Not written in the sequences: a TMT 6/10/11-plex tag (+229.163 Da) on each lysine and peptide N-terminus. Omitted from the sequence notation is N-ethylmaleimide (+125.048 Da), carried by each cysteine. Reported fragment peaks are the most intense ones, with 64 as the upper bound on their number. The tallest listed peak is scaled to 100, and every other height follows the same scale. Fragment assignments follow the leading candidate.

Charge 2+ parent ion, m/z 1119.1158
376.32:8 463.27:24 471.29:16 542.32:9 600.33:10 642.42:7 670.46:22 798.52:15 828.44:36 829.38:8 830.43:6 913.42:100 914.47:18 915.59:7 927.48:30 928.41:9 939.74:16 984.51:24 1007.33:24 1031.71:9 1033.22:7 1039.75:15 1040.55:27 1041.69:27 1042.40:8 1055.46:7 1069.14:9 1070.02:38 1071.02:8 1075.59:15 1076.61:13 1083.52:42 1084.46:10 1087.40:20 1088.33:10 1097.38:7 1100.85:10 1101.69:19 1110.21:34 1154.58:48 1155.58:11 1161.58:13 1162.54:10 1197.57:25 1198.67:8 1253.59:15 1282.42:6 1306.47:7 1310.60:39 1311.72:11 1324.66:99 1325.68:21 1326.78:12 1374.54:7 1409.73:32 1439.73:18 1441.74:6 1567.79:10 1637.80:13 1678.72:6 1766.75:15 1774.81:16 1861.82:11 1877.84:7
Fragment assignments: 376.32 y1, 463.27 y2, 600.33 y3, 828.44 y4, 927.48 y5, 1040.55 y6, 1154.58 y7, 1253.59 y8, 1324.66 y9, 1439.73 y10, 1567.79 y11, 1766.75 y13, 471.29 b2, 542.32 b3, 670.46 b4, 798.52 b5, 913.42 b6, 984.51 b7, 1083.52 b8, 1197.57 b9, 1310.60 b10, 1409.73 b11, 1637.80 b12, 1774.81 b13, 1861.82 b14, 1678.72 y12-17, 1877.84 y14-17, 642.42 a4, 1055.46 a8, 1110.21 prec-18(2+), 829.38 y4+i, 914.47 b6+i, 928.41 y5+i, 1084.46 b8+i, 1155.58 y7+i, 1198.67 b9+i, 1311.72 b10+i, 1325.68 y9+i
Best candidate: LQAQQDAVNIVCHSK [very strong]
Modified residues: only the fixed ones
Chemical formula: C91[13C]8H163N25[15N]2O29S
Bonds covered: 13 of 14
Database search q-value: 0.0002
Source protein: 26S proteasome non-ATPase regulatory subunit 4 (Psmd4, O35226)
Position in protein: 26-40
Residues whose order the peaks leave open: L1-Q2

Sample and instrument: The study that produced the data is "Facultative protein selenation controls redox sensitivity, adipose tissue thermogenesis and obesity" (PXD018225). This one is from Mus musculus. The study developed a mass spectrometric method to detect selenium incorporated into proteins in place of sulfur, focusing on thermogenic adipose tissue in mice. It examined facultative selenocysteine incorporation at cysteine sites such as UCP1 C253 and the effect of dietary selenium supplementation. The digestion used trypsin. Instrument: LTQ Orbitrap Velos, CID. Expect fragment mass errors of up to 0.5 m/z.